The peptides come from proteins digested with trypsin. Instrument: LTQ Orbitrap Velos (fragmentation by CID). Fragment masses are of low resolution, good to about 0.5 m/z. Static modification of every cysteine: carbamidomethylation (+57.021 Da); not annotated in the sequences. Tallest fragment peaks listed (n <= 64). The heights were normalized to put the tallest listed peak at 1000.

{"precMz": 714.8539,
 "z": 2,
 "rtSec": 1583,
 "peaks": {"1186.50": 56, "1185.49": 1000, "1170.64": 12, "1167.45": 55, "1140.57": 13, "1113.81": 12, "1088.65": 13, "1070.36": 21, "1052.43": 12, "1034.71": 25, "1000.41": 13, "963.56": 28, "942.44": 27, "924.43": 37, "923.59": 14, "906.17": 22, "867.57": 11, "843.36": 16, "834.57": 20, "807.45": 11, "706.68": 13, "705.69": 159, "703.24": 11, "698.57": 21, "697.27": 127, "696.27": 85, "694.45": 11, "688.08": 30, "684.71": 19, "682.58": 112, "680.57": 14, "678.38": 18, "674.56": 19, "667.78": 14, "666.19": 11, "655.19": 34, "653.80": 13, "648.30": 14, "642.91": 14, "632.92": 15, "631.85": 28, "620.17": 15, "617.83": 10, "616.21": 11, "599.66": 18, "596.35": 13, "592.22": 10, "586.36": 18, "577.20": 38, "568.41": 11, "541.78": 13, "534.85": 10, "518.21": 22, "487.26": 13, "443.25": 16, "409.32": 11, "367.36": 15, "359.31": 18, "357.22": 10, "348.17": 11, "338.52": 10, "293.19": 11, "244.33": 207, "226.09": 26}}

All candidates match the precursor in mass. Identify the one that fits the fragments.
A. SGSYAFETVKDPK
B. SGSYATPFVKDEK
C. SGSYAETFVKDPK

The answer is C. b and y ions matched to peaks: 13 for A, 6 for B and 16 for C.

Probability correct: 0.99
Fragment ions:
mz,ion
226.09,y2-H2O
244.33,y2
518.21,y9++
577.20,b6-H2O
696.27,b7
705.69,parent-H2O++
834.57,y7
924.43,b9-H2O
942.44,b9
963.56,y8
1034.71,y9
1070.36,b10
1167.45,b11-H2O
1185.49,b11
1186.50,b11 isotope